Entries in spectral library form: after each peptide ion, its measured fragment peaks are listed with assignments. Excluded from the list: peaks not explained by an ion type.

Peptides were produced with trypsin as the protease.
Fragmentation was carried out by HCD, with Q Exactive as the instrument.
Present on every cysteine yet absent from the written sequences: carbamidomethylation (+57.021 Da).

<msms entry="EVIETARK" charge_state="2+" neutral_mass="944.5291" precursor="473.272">
<mass>72.081 74.061 84.081 86.097 101.108 102.055 129.102 130.086 147.113 185.164 201.123 213.160 215.139 229.118 238.153 243.134 286.187 293.668 303.214 326.170 342.201 344.182 350.210 359.216 374.251 458.272 464.270 475.298 586.331 604.341 699.412 717.424</mass>
<I>52 17 159 547 19 18 218 27 39 29 1000 30 98 318 19 65 14 22 17 13 32 11 33 168 37 12 12 225 35 326 17 386</I>
<assignment>"imm(V)" "imm(T)" "imm(K-NH3)" "imm(L/I)" "imm(K)" "a1" "y1-H2O" "y1-NH3" "y1" "int VI-CO" "a2" "int VI" "int IE-CO" "b2" "y4++" "int IE" "y2-NH3" "y5-H2O++" "y2" "int IET-H2O" "b3" "int IET" "y6-H2O++" "y6++" "y3" "y4-NH3" "p-H2O++" "y4" "y5-H2O" "y5" "y6-H2O" "y6"</assignment>
</msms>
Confidence in the match: very strong

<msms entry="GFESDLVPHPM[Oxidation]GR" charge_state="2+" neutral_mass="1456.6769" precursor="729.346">
<mass>102.055 110.072 120.081 175.119 177.102 205.097 232.141 314.099 316.151 332.109 334.140 355.674 405.211 412.230 421.172 445.193 476.229 479.178 518.189 536.199 613.292 621.286 631.273 646.342 649.283 697.345 697.848 710.340 745.410 748.352 809.409 858.492 922.494 973.521 982.464 1037.516 1060.556 1124.552</mass>
<I>81 70 254 71 366 323 42 41 93 81 107 124 38 175 29 31 238 27 77 93 33 62 68 748 132 32 34 1000 118 47 126 63 53 52 33 26 73 49</I>
<assignment>"imm(E)" "imm(H)" "imm(F)" "y1" "a2" "b2" "y2" "int ESD-H2O" "int SDL" "int ESD" "b3" "y6++" "y7++" "y4-CH4SO" "b4" "int ESDL" "y4" "int FESD" "b5-H2O" "b5" "y5" "a6" "b6-H2O" "y6-CH4SO" "b6" "p-CH4SO++" "p-CH4SO++ M+1" "y6" "y7-CH4SO" "b7" "y7" "y8-CH4SO" "y8" "y9-CH4SO" "b9" "y9" "y10-CH4SO" "y10"</assignment>
</msms>
Confidence in the match: very strong

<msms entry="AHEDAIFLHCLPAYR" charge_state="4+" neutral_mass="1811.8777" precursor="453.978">
<mass>133.043 136.076 141.102 158.092 169.097 175.119 181.108 207.113 209.103 223.155 233.165 235.107 251.150 253.640 261.159 267.108 270.101 298.096 320.136 321.156 332.160 338.146 338.182 364.125 382.135 392.192 398.219 409.219 411.181 435.162 458.727 489.245 496.215 506.202 506.272 515.269 517.757 518.258 524.210 558.249 588.803 597.771 609.302 619.356 637.294 779.386 784.362 897.447 916.445 1029.531</mass>
<I>36 136 52 65 61 340 103 89 596 52 169 49 206 231 39 44 47 192 35 102 32 157 274 27 63 36 271 417 135 44 648 110 209 53 975 90 64 66 1000 107 185 84 65 267 185 705 87 103 199 24</I>
<assignment>"imm(C(cam))" "imm(Y)" "int PA-CO" "y1-NH3" "int PA" "y1" "a2" "int AY-CO" "b2" "int LH-CO" "int IF-CO" "int AY" "int LH" "y4++" "int IF" "int HE" "int HC-CO" "int HC" "b3-H2O" "y2-NH3" "int PAY" "b3" "y2" "int HED-H2O" "int HED" "y3-NH3" "int FLH" "y3" "int LHC" "b4-H2O" "y7++" "y4-NH3" "a5" "b5-H2O" "y4" "y8++" "b9++" "b9++ M+1" "b5" "int FLHC" "y9++" "b10++" "a6" "y5" "b6" "y6" "b7" "b8" "y7" "y8"</assignment>
</msms>
Confidence in the match: very strong

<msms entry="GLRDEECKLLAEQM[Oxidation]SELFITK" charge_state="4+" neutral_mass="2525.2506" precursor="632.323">
<mass>230.150 248.160 312.156 314.171 327.215 330.166 361.244 425.215 442.242 477.236 494.731 508.314 542.267 551.272 571.286 607.815 621.397 643.334 698.849 700.325 707.855 750.440 763.377 771.881 772.383 837.471 860.356 920.512 984.508 988.451</mass>
<I>219 1000 157 152 124 330 609 122 144 165 130 594 421 575 216 528 748 405 129 469 387 306 169 160 256 928 510 134 206 212</I>
<assignment>"y2-H2O" "y2" "int SEL-H2O" "int LAE" "b3" "int SEL" "y3" "b4-NH3" "b4" "int SELF" "b8++" "y4" "b9-H2O++" "b9++" "b5" "b10++" "y5" "b11++" "b12-H2O++" "b6" "b12++" "y6" "b13-NH3++" "b13++" "b13++ M+1" "y7" "b7" "y8-CH4SO" "y8" "b8"</assignment>
</msms>
Confidence in the match: very strong

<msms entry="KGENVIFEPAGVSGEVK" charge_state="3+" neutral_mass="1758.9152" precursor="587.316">
<mass>129.102 130.086 147.113 169.097 186.124 187.071 226.119 228.135 228.171 246.181 249.123 261.160 274.104 277.118 301.114 315.166 321.184 325.188 343.161 355.161 373.172 375.224 394.719 400.183 412.184 422.232 429.209 432.245 500.283 511.251 519.278 528.278 613.367 618.346 624.336 641.362 675.367 746.402 771.408 788.430 843.458 889.483 899.466 900.452 917.474 954.494 972.506 1119.570</mass>
<I>352 135 250 250 52 61 225 45 46 354 80 51 191 275 72 87 79 108 56 111 86 83 51 119 114 773 96 188 171 179 493 691 120 133 84 770 869 555 54 406 1000 55 62 73 560 70 109 59</I>
<assignment>"y1-H2O" "y1-NH3" "y1" "b2-NH3" "b2" "int GE" "int PAG" "int AGV" "y2-H2O" "y2" "int FE-CO" "int IF" "int SGE" "int FE" "int GEN" "b3" "b6++" "int PAGV" "int ENV" "int EPAG" "int VSGE" "y3" "b7++" "int GENV" "b4-NH3" "y9++" "b4" "y4" "a5" "b5-NH3" "y5" "b5" "a6" "y6" "b6-NH3" "b6" "y7" "y8" "b7-NH3" "b7" "y9" "a8" "b8-H2O" "b8-NH3" "b8" "y10-H2O" "y10" "y11"</assignment>
</msms>
Confidence in the match: very strong